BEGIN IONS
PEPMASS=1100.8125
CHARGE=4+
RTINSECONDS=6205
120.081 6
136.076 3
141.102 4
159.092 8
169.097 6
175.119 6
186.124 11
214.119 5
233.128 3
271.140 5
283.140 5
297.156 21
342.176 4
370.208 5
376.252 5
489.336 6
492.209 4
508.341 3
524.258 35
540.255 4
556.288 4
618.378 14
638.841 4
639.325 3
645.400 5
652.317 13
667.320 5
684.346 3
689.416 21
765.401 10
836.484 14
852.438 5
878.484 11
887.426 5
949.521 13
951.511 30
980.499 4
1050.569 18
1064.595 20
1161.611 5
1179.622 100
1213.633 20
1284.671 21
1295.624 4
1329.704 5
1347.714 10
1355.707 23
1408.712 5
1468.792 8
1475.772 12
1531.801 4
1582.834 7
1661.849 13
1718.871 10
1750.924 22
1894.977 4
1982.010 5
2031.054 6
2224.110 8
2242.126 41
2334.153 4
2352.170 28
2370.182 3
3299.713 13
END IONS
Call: [TMTpro]-ALEAFDLDPAQWGVNVQPYSGSPANLAAYTALLQPHDR
Chance of being right: 0.99
Elemental formula: C193[13C]7H300N50[15N]2O60 | Calculated mass: 4399.2198 Da | Share of listed intensity explained: 90% | Bonds covered: 29 of 37 | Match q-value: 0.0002 | Protein: Serine hydroxymethyltransferase (Shmt2, A6HQW0) | Residues: 123-160
Annotation: imm(F) (120.081); imm(Y) (136.076); int. PA-28 (141.102); imm(W) (159.092); int. PA (169.097); y1 (175.119); int. VN-28 (186.124); int. VN (214.119); int. GVN (271.140); int. PAN (283.140); int. PAQ (297.156); int. NVQ (342.176); int. GVNV (370.208); b1 (376.252); b2 (489.336); int. PYSGS (492.209); y4 (524.258); int. PAQWG (540.255); b3 (618.378); int. PAQWGV (639.325); y5 (652.317); b4 (689.416); y6 (765.401); b5 (836.484); y7 (878.484); y8 (949.521); b6 (951.511); y9 (1050.569); b7 (1064.595); b8-18 (1161.611); b8 (1179.622); y10 (1213.633); y11 (1284.671); b10-18 (1329.704); b10 (1347.714); y12 (1355.707); y13 (1468.792); b11 (1475.772); y14 (1582.834); b12 (1661.849); b13 (1718.871); y16 (1750.924); y18 (1894.977); y19 (1982.010); b16 (2031.054); y21-18 (2224.110); y21 (2242.126); y22-18 (2352.170); y22 (2370.182)

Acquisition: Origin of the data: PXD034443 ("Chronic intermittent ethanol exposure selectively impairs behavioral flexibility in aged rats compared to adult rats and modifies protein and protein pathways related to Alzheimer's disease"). Species sampled: Rattus norvegicus. Sample details: material: hippocampus; time: aged (70 weeks old at start); tmt mix: ethanol gavage and water gavage rats; fraction: 8. Enzymatic digestion was performed using trypsin. Mass spectrometer used: Q Exactive HF.